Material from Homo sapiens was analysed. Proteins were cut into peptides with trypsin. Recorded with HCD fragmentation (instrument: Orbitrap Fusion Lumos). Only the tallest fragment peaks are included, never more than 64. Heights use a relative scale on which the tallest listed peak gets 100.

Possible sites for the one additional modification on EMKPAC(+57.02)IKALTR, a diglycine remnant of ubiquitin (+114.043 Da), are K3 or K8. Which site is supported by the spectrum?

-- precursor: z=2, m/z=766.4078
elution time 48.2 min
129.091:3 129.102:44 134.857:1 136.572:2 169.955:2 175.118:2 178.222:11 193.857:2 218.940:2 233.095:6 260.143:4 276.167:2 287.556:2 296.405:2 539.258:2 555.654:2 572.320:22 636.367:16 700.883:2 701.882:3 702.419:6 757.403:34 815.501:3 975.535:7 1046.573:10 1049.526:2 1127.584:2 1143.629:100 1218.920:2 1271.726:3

The modified site is K8, giving EMKPAC(+57.02)IK(+114.04)ALTR. Ion(s) y9^2+ at 572.320, y8 at 1046.573 and y9 at 1143.629: match for K8, no match for K3.

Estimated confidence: very strong
Peaks accounted for:
- 175.118: y1
- 276.167: y2
- 702.419: y5
- 815.501: y6
- 975.535: y7
- 1046.573: y8
- 1143.629: y9
- 572.320: y9^2+
- 1271.726: y10
- 636.367: y10^2+
- 701.882: y11^2+
- 539.258: b5-H2O
- 233.095: a2
- 757.403: prec-H2O^2+
- 260.143: MK internal